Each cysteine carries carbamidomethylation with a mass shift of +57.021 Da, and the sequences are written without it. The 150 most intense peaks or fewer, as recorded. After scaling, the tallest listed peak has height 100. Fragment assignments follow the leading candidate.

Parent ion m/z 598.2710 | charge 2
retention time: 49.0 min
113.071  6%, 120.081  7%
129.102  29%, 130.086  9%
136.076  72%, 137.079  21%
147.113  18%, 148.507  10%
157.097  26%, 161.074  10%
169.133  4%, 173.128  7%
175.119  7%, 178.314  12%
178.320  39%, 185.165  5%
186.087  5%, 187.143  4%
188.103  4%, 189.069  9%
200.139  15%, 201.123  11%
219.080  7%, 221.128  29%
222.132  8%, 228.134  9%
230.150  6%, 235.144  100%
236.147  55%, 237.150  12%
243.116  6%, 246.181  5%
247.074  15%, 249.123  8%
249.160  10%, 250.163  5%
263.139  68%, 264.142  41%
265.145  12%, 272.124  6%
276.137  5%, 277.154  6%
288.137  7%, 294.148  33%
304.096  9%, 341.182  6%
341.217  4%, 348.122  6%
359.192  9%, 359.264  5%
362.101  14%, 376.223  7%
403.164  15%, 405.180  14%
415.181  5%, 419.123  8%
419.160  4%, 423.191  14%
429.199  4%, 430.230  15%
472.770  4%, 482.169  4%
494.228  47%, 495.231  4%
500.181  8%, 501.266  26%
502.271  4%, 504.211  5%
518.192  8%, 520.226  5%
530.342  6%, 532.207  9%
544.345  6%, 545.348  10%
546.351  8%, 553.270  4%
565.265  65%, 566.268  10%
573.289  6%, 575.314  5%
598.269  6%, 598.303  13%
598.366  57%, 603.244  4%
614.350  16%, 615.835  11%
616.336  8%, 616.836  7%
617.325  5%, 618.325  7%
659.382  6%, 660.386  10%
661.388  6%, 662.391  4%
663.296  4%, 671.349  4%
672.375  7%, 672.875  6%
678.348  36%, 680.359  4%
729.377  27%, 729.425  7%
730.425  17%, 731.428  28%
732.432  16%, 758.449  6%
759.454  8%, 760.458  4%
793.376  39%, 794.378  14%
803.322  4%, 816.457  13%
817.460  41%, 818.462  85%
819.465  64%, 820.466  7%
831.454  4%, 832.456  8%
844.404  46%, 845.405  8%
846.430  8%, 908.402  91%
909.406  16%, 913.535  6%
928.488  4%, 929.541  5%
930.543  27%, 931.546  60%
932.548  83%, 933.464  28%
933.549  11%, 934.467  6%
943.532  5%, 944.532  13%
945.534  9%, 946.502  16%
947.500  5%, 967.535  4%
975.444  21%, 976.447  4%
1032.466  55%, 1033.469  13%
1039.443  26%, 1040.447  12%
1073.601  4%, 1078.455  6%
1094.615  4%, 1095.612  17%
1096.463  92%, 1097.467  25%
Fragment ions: 147.113 y_1+ +K | 294.148 y_2+ +M[Oxidation] | 423.191 y_3+ +E | 494.228 y_4+ +A | 565.265 y_5+ +A | 678.348 y_6+ +L | 793.376 y_7+ +D | 908.402 y_8+ +D | 1039.443 y_9+ +M | 520.226 y_9++ | 1096.463 y_10+ +G | 157.097 b_2+ +VG | 288.137 b_3+ +M | 403.164 b_4+ +D | 518.192 b_5+ +D | 130.086 y_1-NH3+ | 230.150 y_2-CH4SO+ | 276.137 y_2-H2O+ | 359.192 y_3-CH4SO+ | 405.180 y_3-H2O+ | 430.230 y_4-CH4SO+ | 501.266 y_5-CH4SO+ | 614.350 y_6-CH4SO+ | 729.377 y_7-CH4SO+ | 844.404 y_8-CH4SO+ | 975.444 y_9-CH4SO+ | 1032.466 y_10-CH4SO+ | 1078.455 y_10-H2O+ | 500.181 b_5-H2O+ | 129.102 a_2+ | 566.268 precursor-CH4SO++ | 598.269 precursor++ | 272.124 internal AAE | 304.096 internal GMD | 348.122 internal AEM[Oxidation] | 362.101 internal MDD | 415.181 internal DDLA | 419.123 internal GMDD | 419.160 internal AAEM[Oxidation] | 495.231 y_4+ isotope | 502.271 y_5-CH4SO+ isotope | 794.378 y_7+ isotope | 845.405 y_8-CH4SO+ isotope | 909.406 y_8+ isotope | 976.447 y_9-CH4SO+ isotope | 1033.469 y_10-CH4SO+ isotope | 1040.447 y_9+ isotope | 1097.467 y_10+ isotope
Possible peptides:
  VGMDDLAAEM[Oxidation]K (secure, 99%)
PTMs: oxidation on M10 | Molecular formula: C48H82N12O19S2 | Intensity explained: 39% | Cleavages seen: 10 of 10 | Precursor neutral mass: 1194.527 Da | Order not fixed by the main ion series: none

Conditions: Recorded for this sample: organism: Homo sapiens; method: Orbitrap Fusion Lumos, trypsin digest, EThcD. The peptides result from digestion with trypsin. Fragmented using HCD.